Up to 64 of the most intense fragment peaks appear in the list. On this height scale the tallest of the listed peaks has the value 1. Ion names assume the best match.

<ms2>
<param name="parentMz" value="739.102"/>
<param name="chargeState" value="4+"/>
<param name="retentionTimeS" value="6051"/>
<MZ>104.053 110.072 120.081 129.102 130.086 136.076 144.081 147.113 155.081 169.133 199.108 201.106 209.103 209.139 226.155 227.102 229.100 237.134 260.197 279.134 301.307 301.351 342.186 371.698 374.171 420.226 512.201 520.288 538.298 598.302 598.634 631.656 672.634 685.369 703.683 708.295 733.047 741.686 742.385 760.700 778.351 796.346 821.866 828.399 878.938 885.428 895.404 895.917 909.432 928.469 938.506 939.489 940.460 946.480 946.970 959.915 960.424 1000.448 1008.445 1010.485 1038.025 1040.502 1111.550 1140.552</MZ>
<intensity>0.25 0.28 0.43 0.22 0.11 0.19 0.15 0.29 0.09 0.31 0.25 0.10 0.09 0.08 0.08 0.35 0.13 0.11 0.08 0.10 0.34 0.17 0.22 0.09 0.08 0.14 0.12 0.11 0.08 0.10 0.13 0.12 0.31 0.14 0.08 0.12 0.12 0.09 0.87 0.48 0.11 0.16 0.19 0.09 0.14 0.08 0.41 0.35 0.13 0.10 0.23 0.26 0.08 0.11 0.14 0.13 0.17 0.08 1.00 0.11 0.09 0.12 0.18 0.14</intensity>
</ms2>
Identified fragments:
mz,ion
1008.445,y18²⁺
742.385,b7
120.081,Imm-F
895.404,y16²⁺
227.102,internal PE
672.634,y18³⁺
147.113,y1
110.072,Imm-H
199.108,internal PE-CO
104.053,Imm-M
938.506,b9
129.102,y1-H2O
821.866,y15²⁺
960.424,y17²⁺ iso1
420.226,b8²⁺
685.369,b6
959.915,y17²⁺
512.201,y4
778.351,y14²⁺
130.086,y1-NH3
520.288,b5-H2O
237.134,b2
928.469,b18²⁺
155.081,internal GP
371.698,b7²⁺
538.298,b5
209.139,a2
374.171,internal PEF
Candidate sequences:
* HVLSTFGPVPEFSGATVERVSEDMCMK	99%
Formula: C128H201N33O41S3
Share of listed intensity explained: 55%
From protein: Lambda-crystallin homolog (Cryl1, Q99KP3)
Protein positions: 261-287
Organism: Mus musculus

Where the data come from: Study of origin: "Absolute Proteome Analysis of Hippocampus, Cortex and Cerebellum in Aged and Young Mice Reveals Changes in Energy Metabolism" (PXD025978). Sample organism: Mus musculus. Conditions of this sample: strain: C57BL/10J; extract: SDS lysate, MED FASP LysC and trypsin digest. Digestion protease: trypsin. The peptide ions were fragmented by HCD; the mass spectrometer was Q Exactive HF.